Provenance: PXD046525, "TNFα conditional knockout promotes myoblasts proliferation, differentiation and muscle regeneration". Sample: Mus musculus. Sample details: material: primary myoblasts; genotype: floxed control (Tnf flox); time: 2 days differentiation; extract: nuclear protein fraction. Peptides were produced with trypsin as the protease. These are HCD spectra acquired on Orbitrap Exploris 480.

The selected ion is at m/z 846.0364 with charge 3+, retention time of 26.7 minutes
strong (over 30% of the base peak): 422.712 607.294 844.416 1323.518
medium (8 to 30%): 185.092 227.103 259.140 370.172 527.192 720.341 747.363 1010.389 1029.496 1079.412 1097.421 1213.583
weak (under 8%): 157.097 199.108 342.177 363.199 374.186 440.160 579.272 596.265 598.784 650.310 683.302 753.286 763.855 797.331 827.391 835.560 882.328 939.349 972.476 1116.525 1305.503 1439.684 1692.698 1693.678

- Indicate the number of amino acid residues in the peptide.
  24 residues in total.

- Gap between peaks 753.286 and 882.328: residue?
  Spacing 129.042 -> glutamate (E), residue mass 129.043.

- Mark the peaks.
  SP-CO internal	157.097
SP internal	185.092
PE-CO internal	199.108
PE internal	227.103
y2-NH3	259.140
y3	363.199
PSGQ internal	370.172
y7²⁺	374.186
y8²⁺	422.712
b3	440.160
b4	527.192
y5	579.272
PEPSGQ internal	596.265
y12-NH3²⁺	598.784
y12²⁺	607.294
y6	650.310
y14²⁺	720.341
y7	747.363
b6	753.286
y15²⁺	763.855
y8-NH3	827.391
y8	844.416
b7	882.328
b8	939.349
y9	972.476
b9	1010.389
y10	1029.496
b10-H2O	1079.412
b10	1097.421
y11	1116.525
y12	1213.583
b12-H2O	1305.503
b12	1323.518
y14	1439.684

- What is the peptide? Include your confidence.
  1. (+42.01)-MEHSPEEGASPEPSGQPPATDSTR (confidence 99%)

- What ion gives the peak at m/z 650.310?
  The signal at m/z 650.310 corresponds to y6, namely the last 6 residues (ATDSTR), charge 1+.

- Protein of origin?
  Extended synaptotagmin-1 (Esyt1, Q3U7R1), residues 1 to 24.